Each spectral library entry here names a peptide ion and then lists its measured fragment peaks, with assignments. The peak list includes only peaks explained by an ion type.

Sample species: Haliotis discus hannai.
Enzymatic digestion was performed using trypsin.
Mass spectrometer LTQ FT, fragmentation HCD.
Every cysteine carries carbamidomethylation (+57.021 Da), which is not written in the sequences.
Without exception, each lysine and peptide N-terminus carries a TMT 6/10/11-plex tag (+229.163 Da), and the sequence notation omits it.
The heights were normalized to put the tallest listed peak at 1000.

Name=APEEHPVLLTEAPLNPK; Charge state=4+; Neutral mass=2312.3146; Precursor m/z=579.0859
mz,Abund,Annotation
230.170,817,whole tag
237.168,184,y2²⁺
325.187,141,internal PLN
376.275,820,y1
397.205,339,b5²⁺
445.732,158,b6²⁺
473.328,1000,y2
495.266,534,b7²⁺
551.808,548,b8²⁺
587.371,190,y3
608.350,182,b9²⁺
649.868,314,b10-H2O²⁺
656.344,188,b4
714.390,126,b11-H2O²⁺
723.394,156,b11²⁺
793.403,366,b5
$$$$
Probability correct: 99%